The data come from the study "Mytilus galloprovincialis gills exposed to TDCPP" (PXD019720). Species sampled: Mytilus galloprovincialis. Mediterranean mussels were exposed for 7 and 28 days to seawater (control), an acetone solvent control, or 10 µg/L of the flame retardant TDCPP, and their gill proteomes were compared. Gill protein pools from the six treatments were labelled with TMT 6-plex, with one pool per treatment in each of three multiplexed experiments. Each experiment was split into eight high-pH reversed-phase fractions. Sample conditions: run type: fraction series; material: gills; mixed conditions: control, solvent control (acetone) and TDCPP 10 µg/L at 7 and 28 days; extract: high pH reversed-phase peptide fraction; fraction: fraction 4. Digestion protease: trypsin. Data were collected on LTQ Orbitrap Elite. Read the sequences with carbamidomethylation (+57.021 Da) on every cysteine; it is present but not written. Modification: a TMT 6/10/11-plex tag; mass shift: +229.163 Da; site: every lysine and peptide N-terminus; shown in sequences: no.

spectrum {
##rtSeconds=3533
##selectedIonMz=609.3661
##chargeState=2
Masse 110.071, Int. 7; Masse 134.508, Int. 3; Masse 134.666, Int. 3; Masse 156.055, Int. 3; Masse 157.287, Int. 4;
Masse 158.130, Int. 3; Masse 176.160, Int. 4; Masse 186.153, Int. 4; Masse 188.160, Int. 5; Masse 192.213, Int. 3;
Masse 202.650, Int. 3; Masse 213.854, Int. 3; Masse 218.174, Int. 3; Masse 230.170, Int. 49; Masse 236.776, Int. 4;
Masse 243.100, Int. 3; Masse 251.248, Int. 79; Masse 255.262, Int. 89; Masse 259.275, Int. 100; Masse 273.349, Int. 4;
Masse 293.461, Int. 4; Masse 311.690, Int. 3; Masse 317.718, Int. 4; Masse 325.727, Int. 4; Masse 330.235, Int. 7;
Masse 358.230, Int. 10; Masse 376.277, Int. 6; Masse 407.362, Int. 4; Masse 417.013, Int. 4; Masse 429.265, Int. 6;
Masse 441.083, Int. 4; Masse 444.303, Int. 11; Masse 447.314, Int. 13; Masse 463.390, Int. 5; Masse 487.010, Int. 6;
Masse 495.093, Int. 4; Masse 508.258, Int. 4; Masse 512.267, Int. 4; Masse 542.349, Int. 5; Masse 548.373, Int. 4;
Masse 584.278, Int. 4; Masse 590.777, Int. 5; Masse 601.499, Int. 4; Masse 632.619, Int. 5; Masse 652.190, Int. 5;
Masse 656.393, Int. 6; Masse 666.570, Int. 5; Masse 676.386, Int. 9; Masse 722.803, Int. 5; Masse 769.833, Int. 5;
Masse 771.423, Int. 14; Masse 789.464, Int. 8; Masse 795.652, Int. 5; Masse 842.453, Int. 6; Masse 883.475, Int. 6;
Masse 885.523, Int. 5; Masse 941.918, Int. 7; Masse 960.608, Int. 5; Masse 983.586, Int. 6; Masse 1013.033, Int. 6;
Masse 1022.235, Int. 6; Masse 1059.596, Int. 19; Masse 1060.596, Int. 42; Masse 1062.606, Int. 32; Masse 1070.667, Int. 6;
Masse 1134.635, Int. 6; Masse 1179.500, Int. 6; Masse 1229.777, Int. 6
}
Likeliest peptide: QALNDAK
Conf.: 90%
Molecular formula: C47[13C]8H94N12[15N]2O16 | Calculated monoisotopic mass: 1216.7181 Da | Precursor mass error: -0.4 ppm | Share of listed intensity explained: 19% | Cleavages seen: 6 of 6 | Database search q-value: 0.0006
Fragment matches: cleaved tag (230.170) | a1 (330.235) | b1 (358.230) | y1 (376.277) | b2 (429.265) | y2 (447.314) | b3 (542.349) | b4 (656.393) | y4 (676.386) | b5 (771.423) | y5 (789.464) | b6 (842.453)